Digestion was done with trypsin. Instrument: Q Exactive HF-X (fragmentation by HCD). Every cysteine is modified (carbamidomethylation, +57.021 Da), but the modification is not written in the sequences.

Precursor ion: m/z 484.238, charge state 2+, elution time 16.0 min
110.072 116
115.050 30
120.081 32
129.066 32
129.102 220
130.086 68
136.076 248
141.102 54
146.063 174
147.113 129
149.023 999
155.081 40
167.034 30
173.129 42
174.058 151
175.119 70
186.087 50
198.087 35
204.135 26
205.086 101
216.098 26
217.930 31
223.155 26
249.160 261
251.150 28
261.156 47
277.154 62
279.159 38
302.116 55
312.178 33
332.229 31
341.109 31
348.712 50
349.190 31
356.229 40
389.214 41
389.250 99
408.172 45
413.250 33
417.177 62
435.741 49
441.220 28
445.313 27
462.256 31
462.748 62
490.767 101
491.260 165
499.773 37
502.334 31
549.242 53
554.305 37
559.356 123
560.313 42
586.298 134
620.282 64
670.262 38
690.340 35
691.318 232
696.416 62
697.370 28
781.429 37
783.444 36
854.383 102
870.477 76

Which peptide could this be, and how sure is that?
IYAACGAGGK (almost certain)

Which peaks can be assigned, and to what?
147.113  y1
204.135  y2
261.156  y3
389.214  y5
549.242  y6
620.282  y7
691.318  y8
854.383  y9
277.154  b2
129.102  y1-H2O
130.086  y1-NH3
249.160  a2
186.087  int GAG
136.076  imm Y

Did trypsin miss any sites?
No missed sites.

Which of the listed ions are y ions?
y1, y2, y3, y5, y6, y7, y8 and y9.